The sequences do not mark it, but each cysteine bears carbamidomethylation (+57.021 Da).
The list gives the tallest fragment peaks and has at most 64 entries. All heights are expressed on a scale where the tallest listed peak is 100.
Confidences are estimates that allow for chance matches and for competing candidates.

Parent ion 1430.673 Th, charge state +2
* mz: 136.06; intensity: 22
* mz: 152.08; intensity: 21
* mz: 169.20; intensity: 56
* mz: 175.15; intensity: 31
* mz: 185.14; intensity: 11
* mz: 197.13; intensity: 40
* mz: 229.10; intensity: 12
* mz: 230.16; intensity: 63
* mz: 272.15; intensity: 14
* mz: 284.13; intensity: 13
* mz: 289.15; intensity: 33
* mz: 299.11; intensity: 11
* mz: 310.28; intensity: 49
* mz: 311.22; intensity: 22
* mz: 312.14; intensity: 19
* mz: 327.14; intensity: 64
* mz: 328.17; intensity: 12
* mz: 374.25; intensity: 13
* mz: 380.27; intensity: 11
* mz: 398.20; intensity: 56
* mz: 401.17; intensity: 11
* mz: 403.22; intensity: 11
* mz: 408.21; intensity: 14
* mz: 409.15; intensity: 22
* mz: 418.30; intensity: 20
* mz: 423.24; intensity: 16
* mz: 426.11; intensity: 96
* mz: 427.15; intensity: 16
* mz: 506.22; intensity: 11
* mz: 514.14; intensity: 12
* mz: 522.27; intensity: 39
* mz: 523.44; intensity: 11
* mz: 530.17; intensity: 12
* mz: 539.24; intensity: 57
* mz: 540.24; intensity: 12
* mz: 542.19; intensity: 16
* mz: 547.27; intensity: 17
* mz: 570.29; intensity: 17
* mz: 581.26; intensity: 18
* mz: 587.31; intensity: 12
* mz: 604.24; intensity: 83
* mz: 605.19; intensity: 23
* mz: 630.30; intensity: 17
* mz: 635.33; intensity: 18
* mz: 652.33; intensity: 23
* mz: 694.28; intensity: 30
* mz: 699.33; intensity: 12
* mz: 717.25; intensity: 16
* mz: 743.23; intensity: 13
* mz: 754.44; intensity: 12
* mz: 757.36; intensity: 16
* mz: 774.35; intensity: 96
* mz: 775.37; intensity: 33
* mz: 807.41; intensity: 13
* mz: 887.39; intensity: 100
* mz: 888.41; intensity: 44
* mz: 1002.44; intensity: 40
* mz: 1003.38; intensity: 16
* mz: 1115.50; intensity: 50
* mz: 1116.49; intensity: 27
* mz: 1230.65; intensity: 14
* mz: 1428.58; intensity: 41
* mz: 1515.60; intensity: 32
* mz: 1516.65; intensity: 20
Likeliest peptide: DNPVLIM[Oxidation]GDM[Oxidation]NISPTDLDIGIGEENR
Certainty: confident
Competing matches: n/a
Molecular formula: C118H194N32O46S2
Monoisotopic mass: 2859.3266 Da
Bonds covered: 18 of 25
Residues whose order the peaks leave open: D1-N2, M7-I12, P14-T15
Peak annotations:
175.15: y1
230.16: b2
272.15: y2-NH3
289.15: y2
299.11: a3
327.14: b3
398.20: a4
401.17: y3-NH3
408.21: b4-H2O
409.15: b4-NH3
418.30: y3
426.11: b4
427.15: b4 isotope
522.27: b5-NH3
523.44: b5-NH3 isotope
530.17: y4-NH3
539.24: b5
540.24: b5 isotope
547.27: y4
604.24: y5
605.19: y5 isotope
635.33: b6-NH3
652.33: b6
699.33: y6-H2O
717.25: y6
757.36: y7-NH3
774.35: y7
775.37: y7 isotope
887.39: y8
888.41: y8 isotope
1002.44: y9
1003.38: y9 isotope
1115.50: y10
1116.49: y10 isotope
1230.65: y11
1428.58: y13
1515.60: y14
1516.65: y14 isotope

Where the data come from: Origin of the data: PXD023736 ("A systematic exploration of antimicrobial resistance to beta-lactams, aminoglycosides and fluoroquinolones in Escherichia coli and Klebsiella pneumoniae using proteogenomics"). Species sampled: Escherichia coli. Sample details: material: cell pellet; medium: Mueller-Hinton II broth; time: overnight culture. Digestion protease: trypsin. Run on Orbitrap Fusion Lumos, fragmented with HCD. The fragment scans are low resolution (about ±0.5 m/z).